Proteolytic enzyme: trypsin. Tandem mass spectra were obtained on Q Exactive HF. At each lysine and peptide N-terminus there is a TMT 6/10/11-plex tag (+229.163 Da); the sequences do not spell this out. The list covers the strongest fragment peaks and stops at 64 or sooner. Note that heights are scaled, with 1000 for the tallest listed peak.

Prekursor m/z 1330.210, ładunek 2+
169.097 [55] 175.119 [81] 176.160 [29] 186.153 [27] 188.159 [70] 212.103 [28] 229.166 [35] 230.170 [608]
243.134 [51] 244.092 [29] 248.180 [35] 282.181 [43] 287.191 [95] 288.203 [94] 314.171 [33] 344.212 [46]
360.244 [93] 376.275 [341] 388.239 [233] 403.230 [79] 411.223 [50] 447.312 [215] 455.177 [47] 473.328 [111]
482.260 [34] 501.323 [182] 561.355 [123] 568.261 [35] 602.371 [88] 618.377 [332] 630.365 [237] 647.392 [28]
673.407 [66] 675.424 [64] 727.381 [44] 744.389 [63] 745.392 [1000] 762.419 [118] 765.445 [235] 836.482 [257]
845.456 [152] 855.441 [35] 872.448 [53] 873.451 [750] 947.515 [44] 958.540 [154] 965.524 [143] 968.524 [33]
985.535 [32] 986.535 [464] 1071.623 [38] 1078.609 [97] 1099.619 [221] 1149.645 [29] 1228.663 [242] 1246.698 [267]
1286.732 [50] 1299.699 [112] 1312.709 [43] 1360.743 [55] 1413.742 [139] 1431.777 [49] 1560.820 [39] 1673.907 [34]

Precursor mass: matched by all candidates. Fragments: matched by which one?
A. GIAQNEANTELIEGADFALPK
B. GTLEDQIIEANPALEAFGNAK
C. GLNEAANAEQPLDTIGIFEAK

Pick B, GTLEDQIIEANPALEAFGNAK. Matches (b and y ions) = 3 for A, 25 for B and 4 for C.

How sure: 99%
What each peak is:
- y1, 376.28
- y2, 447.31
- y3, 561.36
- y4, 618.38
- y5, 765.45
- y6, 836.48
- y7, 965.52
- y8, 1078.61
- y9, 1149.65
- y10, 1246.70
- y11, 1360.74
- y12, 1431.78
- y13, 1560.82
- y14, 1673.91
- b1, 287.19
- b2, 388.24
- b3, 501.32
- b4, 630.37
- b5, 745.39
- b6, 873.45
- b7, 986.54
- b8, 1099.62
- b9, 1228.66
- b10, 1299.70
- b11, 1413.74
- y7-H2O, 947.52
- b5-H2O, 727.38
- b6-H2O, 855.44
- b7-H2O, 968.52
- a2, 360.24
- a3, 473.33
- a4, 602.37
- a6, 845.46
- a7, 958.54
- a8, 1071.62
- internal-PA, 169.10
- internal-NP, 212.10
- internal-LE, 243.13
- internal-DQ, 244.09
- internal-PAL, 282.18
- internal-IEA, 314.17
- internal-PALE, 411.22
- internal-PALEA, 482.26
- intact tag, 230.17